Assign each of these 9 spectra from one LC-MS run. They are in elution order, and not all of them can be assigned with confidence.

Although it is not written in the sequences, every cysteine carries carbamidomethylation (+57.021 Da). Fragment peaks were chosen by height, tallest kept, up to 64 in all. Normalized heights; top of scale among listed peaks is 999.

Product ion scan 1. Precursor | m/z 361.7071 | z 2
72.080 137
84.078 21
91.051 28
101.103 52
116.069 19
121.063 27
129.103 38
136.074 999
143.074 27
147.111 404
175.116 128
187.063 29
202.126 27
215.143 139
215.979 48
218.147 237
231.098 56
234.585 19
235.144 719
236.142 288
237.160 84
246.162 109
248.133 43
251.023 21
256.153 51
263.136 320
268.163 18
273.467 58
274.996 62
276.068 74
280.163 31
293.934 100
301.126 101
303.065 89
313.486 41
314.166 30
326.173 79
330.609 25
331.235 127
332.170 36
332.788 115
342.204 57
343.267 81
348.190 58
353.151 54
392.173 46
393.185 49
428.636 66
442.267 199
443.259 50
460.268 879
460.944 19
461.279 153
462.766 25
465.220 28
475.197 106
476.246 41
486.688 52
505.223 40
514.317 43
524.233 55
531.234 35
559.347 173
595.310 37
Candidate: none found

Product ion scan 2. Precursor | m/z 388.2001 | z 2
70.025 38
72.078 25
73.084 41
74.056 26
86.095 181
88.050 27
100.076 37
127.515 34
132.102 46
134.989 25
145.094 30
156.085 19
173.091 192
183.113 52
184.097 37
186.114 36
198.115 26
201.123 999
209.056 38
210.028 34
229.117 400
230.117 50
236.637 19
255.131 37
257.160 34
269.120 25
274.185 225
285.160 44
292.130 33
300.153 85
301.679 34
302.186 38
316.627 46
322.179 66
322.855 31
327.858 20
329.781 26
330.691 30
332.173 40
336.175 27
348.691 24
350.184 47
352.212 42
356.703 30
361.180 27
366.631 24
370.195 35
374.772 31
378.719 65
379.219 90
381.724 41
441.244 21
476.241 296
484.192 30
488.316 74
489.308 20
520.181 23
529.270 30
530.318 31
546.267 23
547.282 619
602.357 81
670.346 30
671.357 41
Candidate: DLASDVR
Est. probability: 0.25
Identified fragments:
| m/z | ion |
|---|---|
| 72.078 | V immonium |
| 86.095 | L/I immonium |
| 201.123 | a2 |
| 229.117 | b2 |
| 230.117 | y4-NH3^2+ |
| 257.160 | y2-NH3 |
| 274.185 | y2 |
| 300.153 | b3 |
| 322.179 | y6-NH3^2+ |
| 330.691 | y6^2+ |
| 476.241 | y4 |
| 484.192 | b5-H2O |
| 529.270 | y5-H2O |
| 547.282 | y5 |

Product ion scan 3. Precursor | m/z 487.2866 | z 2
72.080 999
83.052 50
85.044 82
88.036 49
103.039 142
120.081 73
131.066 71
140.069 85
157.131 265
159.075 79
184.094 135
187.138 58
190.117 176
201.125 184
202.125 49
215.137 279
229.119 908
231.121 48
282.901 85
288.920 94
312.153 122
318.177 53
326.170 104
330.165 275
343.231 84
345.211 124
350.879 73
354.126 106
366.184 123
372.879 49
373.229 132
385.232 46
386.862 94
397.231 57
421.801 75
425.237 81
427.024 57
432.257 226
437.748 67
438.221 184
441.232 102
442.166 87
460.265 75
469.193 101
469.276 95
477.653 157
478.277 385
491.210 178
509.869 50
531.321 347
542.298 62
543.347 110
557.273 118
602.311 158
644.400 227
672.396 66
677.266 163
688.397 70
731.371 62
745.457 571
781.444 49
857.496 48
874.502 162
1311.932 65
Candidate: VETLVSAVR
Est. probability: 0.85
Cleavages seen: 5 of 8
Identified fragments:
| m/z | ion |
|---|---|
| 72.080 | V immonium |
| 159.075 | internal-SA |
| 201.125 | a2 |
| 215.137 | internal-TL |
| 229.119 | b2 |
| 312.153 | b3-H2O |
| 330.165 | b3 |
| 373.229 | y7^2+ |
| 425.237 | b4-H2O |
| 432.257 | y4 |
| 437.748 | y8^2+ |
| 478.277 | prec-H2O^2+ |
| 531.321 | y5 |
| 644.400 | y6 |
| 745.457 | y7 |
| 781.444 | b8-H2O |
| 874.502 | y8 |

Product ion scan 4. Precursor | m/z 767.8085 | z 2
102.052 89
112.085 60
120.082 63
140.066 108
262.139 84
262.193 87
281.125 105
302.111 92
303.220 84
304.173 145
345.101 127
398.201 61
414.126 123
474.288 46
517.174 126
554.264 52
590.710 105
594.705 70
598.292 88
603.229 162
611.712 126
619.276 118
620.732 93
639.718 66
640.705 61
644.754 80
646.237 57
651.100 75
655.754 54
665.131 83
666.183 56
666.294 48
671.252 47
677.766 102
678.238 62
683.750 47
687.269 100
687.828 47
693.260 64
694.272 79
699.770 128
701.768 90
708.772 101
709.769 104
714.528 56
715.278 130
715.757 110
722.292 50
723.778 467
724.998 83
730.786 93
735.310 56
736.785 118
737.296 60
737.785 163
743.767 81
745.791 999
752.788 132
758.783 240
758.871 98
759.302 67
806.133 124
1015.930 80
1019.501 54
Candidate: not identified

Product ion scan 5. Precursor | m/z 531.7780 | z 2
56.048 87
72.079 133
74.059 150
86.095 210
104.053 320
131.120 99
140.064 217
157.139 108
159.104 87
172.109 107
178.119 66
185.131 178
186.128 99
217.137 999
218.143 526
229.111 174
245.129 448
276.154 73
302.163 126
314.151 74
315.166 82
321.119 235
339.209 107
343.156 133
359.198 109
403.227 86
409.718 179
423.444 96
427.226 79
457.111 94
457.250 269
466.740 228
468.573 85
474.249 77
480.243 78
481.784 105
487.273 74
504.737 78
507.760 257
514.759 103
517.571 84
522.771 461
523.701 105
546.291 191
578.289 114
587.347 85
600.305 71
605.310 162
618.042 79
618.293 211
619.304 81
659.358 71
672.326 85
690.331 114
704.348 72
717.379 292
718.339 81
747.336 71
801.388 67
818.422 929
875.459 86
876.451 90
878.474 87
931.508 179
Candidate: no peptide assigned

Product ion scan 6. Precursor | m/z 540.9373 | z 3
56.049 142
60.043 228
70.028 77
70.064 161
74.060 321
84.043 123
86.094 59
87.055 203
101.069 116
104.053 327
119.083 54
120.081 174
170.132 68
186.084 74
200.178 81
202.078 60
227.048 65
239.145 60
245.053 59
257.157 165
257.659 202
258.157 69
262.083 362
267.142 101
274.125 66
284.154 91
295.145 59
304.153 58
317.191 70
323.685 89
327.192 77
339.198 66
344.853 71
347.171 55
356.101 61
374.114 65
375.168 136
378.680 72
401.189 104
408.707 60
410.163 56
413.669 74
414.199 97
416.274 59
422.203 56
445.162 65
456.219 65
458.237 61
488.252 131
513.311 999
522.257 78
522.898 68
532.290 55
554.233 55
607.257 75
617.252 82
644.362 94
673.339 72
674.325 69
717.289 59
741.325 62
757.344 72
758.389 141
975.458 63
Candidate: not identified
Some peaks fit a peptide that may have been co-isolated: TCLIANTSNMPVAAR (3+), giving b2 262.083, y3 317.191, b3 375.168, b4 488.252, y5 513.311, b9 975.458

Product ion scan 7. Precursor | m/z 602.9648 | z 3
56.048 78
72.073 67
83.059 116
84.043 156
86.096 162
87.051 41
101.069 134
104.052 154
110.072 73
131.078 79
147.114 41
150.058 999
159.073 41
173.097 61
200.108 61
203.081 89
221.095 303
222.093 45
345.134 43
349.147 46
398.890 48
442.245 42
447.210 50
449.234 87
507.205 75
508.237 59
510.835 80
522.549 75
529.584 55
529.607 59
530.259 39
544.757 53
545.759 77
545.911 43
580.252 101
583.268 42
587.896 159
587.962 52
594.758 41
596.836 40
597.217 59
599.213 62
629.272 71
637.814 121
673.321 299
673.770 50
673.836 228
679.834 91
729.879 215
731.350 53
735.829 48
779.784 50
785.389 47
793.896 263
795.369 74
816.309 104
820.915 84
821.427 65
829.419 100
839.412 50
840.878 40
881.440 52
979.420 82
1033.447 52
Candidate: no peptide assigned

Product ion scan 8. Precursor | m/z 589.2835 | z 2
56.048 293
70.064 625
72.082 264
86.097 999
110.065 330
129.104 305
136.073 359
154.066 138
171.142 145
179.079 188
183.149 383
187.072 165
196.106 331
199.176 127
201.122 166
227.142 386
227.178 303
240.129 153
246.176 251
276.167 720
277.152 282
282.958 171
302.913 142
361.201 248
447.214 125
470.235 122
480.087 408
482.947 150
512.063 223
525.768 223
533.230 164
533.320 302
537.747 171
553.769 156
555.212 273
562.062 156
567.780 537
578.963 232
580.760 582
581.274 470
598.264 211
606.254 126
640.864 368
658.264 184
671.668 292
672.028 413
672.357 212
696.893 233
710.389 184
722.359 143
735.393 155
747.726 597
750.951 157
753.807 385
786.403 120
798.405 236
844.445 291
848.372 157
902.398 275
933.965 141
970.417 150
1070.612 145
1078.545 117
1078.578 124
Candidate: none found

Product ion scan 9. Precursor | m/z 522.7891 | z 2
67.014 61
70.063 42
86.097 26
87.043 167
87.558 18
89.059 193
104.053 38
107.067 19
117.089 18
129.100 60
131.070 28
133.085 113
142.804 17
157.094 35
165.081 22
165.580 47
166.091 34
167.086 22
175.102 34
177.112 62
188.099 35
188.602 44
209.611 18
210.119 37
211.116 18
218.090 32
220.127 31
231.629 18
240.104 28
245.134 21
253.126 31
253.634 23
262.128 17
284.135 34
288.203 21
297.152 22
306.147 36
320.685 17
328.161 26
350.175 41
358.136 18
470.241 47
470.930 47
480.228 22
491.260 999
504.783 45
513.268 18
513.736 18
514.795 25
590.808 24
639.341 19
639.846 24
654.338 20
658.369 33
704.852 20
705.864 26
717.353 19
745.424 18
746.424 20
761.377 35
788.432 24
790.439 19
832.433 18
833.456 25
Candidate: not identified

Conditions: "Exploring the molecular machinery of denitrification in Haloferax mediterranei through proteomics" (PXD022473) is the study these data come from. Biological source: Haloferax mediterranei ATCC 33500. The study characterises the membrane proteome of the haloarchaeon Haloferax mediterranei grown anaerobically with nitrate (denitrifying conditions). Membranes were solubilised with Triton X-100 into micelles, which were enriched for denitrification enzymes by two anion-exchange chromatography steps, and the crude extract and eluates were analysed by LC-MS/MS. Peptides were produced with trypsin as the protease. Spectra were acquired by CID fragmentation.